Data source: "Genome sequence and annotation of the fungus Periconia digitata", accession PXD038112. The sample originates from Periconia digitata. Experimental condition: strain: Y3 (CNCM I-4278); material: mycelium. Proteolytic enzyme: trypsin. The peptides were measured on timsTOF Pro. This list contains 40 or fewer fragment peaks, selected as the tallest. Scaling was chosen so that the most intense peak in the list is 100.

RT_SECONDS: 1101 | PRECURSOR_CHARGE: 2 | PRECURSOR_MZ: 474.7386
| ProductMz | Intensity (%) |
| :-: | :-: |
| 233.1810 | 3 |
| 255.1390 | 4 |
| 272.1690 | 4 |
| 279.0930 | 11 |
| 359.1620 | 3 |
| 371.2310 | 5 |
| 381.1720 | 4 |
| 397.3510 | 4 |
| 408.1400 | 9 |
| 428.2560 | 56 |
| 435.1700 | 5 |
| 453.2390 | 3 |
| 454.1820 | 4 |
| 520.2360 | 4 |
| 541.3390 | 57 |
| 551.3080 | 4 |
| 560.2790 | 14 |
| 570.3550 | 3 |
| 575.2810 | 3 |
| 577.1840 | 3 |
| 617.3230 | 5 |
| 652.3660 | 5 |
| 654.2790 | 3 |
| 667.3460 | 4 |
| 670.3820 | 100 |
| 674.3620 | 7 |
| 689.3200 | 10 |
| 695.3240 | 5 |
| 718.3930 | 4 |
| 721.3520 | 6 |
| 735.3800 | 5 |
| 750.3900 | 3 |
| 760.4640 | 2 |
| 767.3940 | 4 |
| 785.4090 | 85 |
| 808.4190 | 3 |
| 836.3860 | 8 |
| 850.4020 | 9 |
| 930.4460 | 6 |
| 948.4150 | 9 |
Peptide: YDELGVPR (prob. 99%)
Modifications: none | Molecular formula: C42H65N11O14 | Calculated mass: 947.4712 Da | Precursor mass error: -9.1 ppm | Intensity explained: 70% | Cleavages seen: 6 of 7 | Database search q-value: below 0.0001 | Protein: GB1/RHD3-type G domain-containing protein (SEY1, A0A9W4U740) | Location: 645-652 | Observed mass: 947.463 Da | Order taken from the database: P7-R8
Assigned peaks: 272.1690 [y2] | 371.2310 [y3] | 428.2560 [y4] | 541.3390 [y5] | 670.3820 [y6] | 785.4090 [y7] | 279.0930 [b2] | 408.1400 [b3] | 255.1390 [y2-NH3] | 652.3660 [y6-H2O] | 767.3940 [y7-H2O]